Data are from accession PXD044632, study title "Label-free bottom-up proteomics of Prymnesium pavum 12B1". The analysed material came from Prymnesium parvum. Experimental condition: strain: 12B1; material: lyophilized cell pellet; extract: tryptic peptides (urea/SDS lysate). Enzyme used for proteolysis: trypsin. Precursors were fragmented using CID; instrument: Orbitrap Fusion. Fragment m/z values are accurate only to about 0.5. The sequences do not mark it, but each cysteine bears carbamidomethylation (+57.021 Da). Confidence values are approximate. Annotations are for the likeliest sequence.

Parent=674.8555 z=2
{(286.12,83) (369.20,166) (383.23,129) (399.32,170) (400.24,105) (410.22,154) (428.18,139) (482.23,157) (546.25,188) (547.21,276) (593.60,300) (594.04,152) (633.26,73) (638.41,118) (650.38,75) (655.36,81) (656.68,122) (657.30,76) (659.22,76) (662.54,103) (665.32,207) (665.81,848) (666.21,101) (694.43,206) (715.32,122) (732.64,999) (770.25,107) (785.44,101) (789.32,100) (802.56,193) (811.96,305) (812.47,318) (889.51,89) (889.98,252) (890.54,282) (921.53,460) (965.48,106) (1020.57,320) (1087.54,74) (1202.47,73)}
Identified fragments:
y5 547.21
y6 694.43
y8 921.53
y9 1020.57
b5 428.18
b7 655.36
b8 802.56
b11 1087.54
b12 1202.47
b5-18 410.22
b7-17 638.41
b8-17 785.44
p-18(2+) 665.81
Shortlist:
- GGTLVNLFGEVDK: 99%
PTMs: none | Calculated mass: 1347.7034 Da | Mass error: -5.2 ppm | Share of listed intensity explained: 38% | Backbone bonds with an ion: 6 of 12 | Protein match: sulfate adenylyltransferase (AB1Y20_018687, A0AB34JS56) | Neutral mass: 1347.696 Da | Termini: one end was not made by the enzyme